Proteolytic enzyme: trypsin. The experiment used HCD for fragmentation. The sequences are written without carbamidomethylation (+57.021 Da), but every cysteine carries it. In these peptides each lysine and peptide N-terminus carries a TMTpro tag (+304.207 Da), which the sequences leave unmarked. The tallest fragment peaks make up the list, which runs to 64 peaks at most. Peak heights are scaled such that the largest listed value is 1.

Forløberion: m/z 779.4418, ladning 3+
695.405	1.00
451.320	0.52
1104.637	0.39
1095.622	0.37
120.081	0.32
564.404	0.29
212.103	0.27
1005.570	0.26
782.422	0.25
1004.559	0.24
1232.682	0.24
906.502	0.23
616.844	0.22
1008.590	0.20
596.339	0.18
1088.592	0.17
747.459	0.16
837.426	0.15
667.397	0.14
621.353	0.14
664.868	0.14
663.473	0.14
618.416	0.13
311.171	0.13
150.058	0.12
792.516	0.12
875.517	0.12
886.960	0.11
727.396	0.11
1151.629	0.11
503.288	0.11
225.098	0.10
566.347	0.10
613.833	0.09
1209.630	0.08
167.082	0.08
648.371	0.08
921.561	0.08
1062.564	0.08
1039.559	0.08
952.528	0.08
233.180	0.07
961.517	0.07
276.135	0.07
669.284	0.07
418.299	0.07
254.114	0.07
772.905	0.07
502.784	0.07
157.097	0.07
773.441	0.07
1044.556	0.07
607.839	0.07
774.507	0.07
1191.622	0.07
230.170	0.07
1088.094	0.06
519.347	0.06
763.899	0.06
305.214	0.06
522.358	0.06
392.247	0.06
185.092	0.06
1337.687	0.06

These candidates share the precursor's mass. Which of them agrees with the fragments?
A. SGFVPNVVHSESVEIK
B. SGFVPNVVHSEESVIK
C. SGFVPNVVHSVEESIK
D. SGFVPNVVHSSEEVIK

Best fit: D
Looking at matched b and y ions, we get 17 for A, 17 for B, 15 for C and 20 for D.

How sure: very high
Peak labels: imm. F at 120.081; int. PN at 212.103; int. HS at 225.098; intact tag at 305.214; int. VPN at 311.171; b1 at 392.247; y1 at 451.320; y2 at 564.404; b3 at 596.339; y8-H2O++ at 607.839; y8++ at 616.844; b9++ at 621.353; y3 at 663.473; b10++ at 664.868; b4 at 695.405; b12-H2O++ at 763.899; b12++ at 772.905; precursor-H2O+++ at 773.441; y4-H2O at 774.507; y4 at 792.516; b13++ at 837.426; b14++ at 886.960; b6 at 906.502; y5 at 921.561; b7 at 1005.570; y6 at 1008.590; y7 at 1095.622; b8 at 1104.637; y8 at 1232.682